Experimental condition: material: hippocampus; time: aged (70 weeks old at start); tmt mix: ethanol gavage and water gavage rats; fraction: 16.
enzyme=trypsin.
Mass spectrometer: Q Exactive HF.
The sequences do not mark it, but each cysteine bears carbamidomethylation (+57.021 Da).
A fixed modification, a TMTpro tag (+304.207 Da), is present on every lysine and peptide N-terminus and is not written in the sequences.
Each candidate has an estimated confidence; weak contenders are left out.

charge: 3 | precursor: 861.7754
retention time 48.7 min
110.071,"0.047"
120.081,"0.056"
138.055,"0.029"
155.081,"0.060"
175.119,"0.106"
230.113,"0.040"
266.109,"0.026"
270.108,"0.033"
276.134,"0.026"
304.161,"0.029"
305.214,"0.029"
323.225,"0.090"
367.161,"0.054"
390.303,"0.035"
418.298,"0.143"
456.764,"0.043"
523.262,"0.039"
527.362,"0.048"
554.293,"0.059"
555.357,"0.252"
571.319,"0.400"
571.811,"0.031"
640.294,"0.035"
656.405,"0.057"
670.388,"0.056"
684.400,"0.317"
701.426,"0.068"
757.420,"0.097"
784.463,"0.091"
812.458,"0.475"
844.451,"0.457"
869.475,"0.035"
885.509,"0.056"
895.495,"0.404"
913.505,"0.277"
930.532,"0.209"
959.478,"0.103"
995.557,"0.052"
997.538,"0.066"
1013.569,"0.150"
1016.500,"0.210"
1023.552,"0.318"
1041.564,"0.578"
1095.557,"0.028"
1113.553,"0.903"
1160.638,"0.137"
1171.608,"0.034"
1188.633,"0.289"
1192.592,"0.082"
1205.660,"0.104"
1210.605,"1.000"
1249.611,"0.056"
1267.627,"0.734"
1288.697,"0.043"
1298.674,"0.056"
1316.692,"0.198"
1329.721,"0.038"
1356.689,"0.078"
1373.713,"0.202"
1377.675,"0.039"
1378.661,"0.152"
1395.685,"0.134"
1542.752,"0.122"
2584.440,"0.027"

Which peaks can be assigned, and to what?
175.12 is y1 +R, 304.16 is y2 +E, 571.32 is y5 +PAV, 670.39 is y6 +V, 757.42 is y7 +S, 844.45 is y8 +S, 959.48 is y9 +D, 1016.50 is y10 +G, 1113.55 is y11 +P, 1210.61 is y12 +P, 1267.63 is y13 +G, 1395.69 is y14 +Q, 1542.75 is y15 +F, 418.30 is b1 +L, 555.36 is b2 +H, 684.40 is b3 +E, 812.46 is b4 +Q, 913.51 is b5 +T, 1041.56 is b6 +Q, 1188.63 is b7 +F, 1316.69 is b8 +Q, 1373.71 is b9 +G, 554.29 is y5-NH3, 1192.59 is y12-H2O, 1249.61 is y13-H2O, 1377.68 is y14-H2O, 1378.66 is y14-NH3, 895.50 is b5-H2O, 1023.55 is b6-H2O, 1171.61 is b7-NH3, 1298.67 is b8-H2O, 1356.69 is b9-NH3, 390.30 is a1, 527.36 is a2, 656.41 is a3, 784.46 is a4, 885.51 is a5, 1013.57 is a6, 1160.64 is a7, 1288.70 is a8, 155.08 is internal GP, 230.11 is internal QT, 270.11 is internal PGD, 276.13 is internal QF, 367.16 is internal PPGD, 110.07 is imm(H), 120.08 is imm(F), 305.21 is intact tag

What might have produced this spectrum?
LHEQTQFQGPPGDSSVPAVER (99%)